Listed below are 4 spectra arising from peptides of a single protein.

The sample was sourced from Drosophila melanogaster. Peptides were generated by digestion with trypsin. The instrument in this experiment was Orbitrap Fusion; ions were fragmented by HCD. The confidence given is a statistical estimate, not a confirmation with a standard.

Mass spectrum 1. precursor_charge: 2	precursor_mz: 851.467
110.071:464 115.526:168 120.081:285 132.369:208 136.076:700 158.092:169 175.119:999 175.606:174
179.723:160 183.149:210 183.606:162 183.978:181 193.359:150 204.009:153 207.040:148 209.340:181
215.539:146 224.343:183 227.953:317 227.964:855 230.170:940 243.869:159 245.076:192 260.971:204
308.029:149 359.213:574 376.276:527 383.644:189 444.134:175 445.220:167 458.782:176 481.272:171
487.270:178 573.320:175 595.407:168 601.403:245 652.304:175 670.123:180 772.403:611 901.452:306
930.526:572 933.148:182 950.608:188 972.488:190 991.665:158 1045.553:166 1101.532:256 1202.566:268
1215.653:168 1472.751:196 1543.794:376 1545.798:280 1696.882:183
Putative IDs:
- (+229.16)-EQGIDEAETVLLR (high)
Identified fragments: 158.092 y1-NH3, 175.119 y1, 230.170 tag ion, 359.213 b1, 487.270 b2, 601.403 y5, 772.403 b5, 901.452 b6, 930.526 y8, 972.488 b7, 1045.553 y9, 1101.532 b8, 1202.566 b9, 1215.653 y11

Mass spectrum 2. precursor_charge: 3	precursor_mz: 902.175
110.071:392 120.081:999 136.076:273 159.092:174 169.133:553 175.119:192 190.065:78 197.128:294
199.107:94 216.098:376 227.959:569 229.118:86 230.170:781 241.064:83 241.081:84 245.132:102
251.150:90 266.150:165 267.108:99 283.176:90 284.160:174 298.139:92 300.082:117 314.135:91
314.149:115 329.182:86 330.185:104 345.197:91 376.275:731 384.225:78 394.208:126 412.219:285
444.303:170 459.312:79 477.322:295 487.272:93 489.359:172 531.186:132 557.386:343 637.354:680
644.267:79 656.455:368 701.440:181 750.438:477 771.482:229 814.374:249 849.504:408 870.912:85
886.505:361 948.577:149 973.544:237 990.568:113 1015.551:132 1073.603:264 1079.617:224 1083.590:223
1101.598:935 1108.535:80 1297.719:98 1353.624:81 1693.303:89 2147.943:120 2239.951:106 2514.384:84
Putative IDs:
- (+229.16)-TILVDDSQPVSQLMVVIC(+57.02)TK(+229.16) (high)
Identified fragments: 169.133 int PV-CO, 197.128 int PV, 216.098 int SQ, 230.170 tag ion, 245.132 int LM, 266.150 int PVS-H2O, 284.160 int PVS, 329.182 int SQL, 330.185 int MVV, 376.275 y1, 412.219 int SQPV, 444.303 b2, 459.312 y2-H2O, 477.322 y2, 557.386 b3, 637.354 y3, 656.455 b4, 750.438 y4, 771.482 b5, 849.504 y5, 886.505 b6, 948.577 y6, 973.544 b7, 1073.603 a8, 1079.617 y7, 1083.590 b8-H2O, 1101.598 b8, 1297.719 b10

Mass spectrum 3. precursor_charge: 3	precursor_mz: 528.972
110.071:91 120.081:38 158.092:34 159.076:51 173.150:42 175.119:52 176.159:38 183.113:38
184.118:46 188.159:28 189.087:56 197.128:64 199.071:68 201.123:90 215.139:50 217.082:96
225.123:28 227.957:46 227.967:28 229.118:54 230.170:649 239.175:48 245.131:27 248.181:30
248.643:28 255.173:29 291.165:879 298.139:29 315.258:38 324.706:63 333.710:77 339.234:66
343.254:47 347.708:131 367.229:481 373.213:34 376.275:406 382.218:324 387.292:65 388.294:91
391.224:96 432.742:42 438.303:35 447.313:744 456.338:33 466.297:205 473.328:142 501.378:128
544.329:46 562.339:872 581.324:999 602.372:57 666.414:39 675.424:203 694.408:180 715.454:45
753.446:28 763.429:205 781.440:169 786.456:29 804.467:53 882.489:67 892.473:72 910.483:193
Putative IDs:
- (+229.16)-HVDLSEIDAK(+229.16) (high)
Identified fragments: 110.071 imm(H), 183.113 int LS-H2O, 184.118 b1^2, 189.087 int SE-CO, 199.071 int SE-H2O, 201.123 int LS, 217.082 int SE, 229.118 int DL, 230.170 tag ion, 291.165 b3^2, 339.234 a1, 347.708 b4^2, 367.229 b1, 376.275 y1, 382.218 b5-H2O^2, 391.224 b5^2, 438.303 a2, 447.313 y2, 466.297 b2, 544.329 y3-H2O, 562.339 y3, 581.324 b3, 666.414 a4, 675.424 y4, 694.408 b4, 753.446 a5, 763.429 b5-H2O, 781.440 b5, 786.456 y5-H2O, 804.467 y5, 882.489 a6, 892.473 b6-H2O, 910.483 b6

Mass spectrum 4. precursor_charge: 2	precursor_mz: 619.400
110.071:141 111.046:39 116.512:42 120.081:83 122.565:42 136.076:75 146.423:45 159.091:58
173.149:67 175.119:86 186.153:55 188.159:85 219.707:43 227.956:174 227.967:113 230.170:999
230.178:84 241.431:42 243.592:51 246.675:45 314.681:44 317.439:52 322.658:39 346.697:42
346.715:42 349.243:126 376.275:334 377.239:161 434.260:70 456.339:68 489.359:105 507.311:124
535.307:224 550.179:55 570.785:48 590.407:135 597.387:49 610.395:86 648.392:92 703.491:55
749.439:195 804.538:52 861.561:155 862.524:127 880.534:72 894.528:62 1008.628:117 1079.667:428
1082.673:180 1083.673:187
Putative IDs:
- (+229.16)-FGTLTLK(+229.16) (high)
Identified fragments: 120.081 imm(F), 230.170 tag ion, 349.243 a1, 376.275 y1, 377.239 b1, 434.260 b2, 489.359 y2, 507.311 a3, 535.307 b3, 590.407 y3, 610.395 parent-H2O^2, 648.392 b4, 703.491 y4, 749.439 b5, 804.538 y5, 861.561 y6, 862.524 b6

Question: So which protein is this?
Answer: Rhea, isoform B (rhea, Q9VSL8).